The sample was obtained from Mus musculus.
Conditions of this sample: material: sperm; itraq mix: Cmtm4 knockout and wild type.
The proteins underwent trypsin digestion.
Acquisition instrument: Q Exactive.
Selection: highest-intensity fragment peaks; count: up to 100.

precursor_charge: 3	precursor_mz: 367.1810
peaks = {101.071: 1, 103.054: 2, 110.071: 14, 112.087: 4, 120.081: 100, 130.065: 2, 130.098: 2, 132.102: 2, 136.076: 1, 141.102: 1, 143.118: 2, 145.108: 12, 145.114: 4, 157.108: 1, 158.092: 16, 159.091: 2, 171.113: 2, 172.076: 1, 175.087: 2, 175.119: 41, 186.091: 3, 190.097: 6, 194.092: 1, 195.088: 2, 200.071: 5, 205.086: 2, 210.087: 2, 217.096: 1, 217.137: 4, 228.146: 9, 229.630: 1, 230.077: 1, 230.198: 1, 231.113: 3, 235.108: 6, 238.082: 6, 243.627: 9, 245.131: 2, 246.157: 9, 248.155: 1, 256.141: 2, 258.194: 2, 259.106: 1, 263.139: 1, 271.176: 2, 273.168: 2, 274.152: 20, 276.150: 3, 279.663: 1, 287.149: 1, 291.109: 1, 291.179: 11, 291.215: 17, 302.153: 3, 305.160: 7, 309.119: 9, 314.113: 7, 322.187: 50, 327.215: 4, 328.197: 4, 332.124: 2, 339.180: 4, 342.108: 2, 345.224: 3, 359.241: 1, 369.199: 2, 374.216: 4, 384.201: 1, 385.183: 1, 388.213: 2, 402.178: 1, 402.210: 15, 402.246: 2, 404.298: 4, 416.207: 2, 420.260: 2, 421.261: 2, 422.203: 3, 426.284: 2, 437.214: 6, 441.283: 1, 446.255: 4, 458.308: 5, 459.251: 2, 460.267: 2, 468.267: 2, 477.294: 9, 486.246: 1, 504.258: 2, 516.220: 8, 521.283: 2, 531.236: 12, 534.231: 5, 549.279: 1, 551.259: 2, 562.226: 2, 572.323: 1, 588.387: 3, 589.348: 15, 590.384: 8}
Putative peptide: (+144.10)-EQFNDFR - 0.99
Elemental formula: C46[13C]3H70N13[15N]O15 | Calculated mass: 1098.5216 Da | Error: -0.4 ppm | Intensity explained: 51% | Cleavages seen: 6 of 6 | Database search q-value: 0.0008 | Source protein: Reticulocalbin-1 (Rcn1, Q05186) | Order taken from the database: none
Explained peaks:
m/z 101.071: imm. Q
m/z 112.087: imm. R-NH3
m/z 120.081: imm. F
m/z 145.108: whole tag
m/z 157.108: y1-H2O
m/z 158.092: y1-NH3
m/z 175.119: y1
m/z 230.077: ND internal
m/z 246.157: a1
m/z 274.152: b1
m/z 305.160: y2-NH3
m/z 322.187: y2
m/z 374.216: a2
m/z 384.201: b2-H2O
m/z 385.183: b2-NH3
m/z 402.210: b2
m/z 437.214: y3
m/z 521.283: a3
m/z 534.231: y4-NH3
m/z 549.279: b3
m/z 551.259: y4